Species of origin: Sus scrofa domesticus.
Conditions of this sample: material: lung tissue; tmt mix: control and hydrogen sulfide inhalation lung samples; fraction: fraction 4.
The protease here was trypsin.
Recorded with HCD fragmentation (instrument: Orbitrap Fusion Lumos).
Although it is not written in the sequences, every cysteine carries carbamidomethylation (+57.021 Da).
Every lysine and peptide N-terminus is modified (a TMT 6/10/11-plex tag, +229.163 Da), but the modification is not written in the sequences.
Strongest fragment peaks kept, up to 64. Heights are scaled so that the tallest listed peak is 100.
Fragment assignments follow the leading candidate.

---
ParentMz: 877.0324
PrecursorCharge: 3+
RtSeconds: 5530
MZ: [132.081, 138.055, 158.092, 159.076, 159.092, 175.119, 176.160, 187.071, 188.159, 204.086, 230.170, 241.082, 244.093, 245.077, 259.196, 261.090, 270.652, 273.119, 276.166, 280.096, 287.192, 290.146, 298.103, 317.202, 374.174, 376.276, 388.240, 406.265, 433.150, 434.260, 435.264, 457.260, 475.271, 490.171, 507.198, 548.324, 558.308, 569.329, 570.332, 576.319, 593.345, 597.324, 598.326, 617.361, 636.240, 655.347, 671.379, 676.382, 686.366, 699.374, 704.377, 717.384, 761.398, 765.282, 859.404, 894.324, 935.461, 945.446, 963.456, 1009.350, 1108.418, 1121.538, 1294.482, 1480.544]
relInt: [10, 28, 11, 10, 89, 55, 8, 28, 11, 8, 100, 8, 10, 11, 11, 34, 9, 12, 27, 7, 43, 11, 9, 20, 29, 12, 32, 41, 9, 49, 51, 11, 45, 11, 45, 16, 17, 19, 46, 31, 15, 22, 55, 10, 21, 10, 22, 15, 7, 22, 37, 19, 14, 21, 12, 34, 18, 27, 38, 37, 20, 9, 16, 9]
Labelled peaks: y1 at 175.119, y2 at 290.146, y4 at 507.198, y5 at 636.240, y6 at 765.282, y7 at 894.324, y8 at 1009.350, y9 at 1108.418, y11 at 1294.482, y13 at 1480.544, b1 at 317.202, b2 at 388.240, b3 at 475.271, b4 at 576.319, b5 at 704.377, b6 at 761.398, b8 at 963.456, y1-17 at 158.092, y2-17 at 273.119, y3-17 at 433.150, y4-17 at 490.171, b3-18 at 457.260, b4-18 at 558.308, b5-18 at 686.366, b7-17 at 859.404, b8-18 at 945.446, a4 at 548.324, a5 at 676.382, a8 at 935.461, int AS at 159.076, int GE at 187.071, int GEG at 244.093, int DE at 245.077, imm W at 159.092, cleaved tag at 230.170
First choice: SASTQGDSWGEGEVDEEEGCDR (prob. 99%)
Calculated mass: 2628.0721 Da | Bonds covered: 17 of 21 | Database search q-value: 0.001 | Protein: ARF like GTPase 6 interacting protein 6 (ARL6IP6, A0A8D1GCU6) | Neutral mass: 2628.075 Da | Stretches of unproven order: D7-S8, G10-E11, G12-E13, G19-C20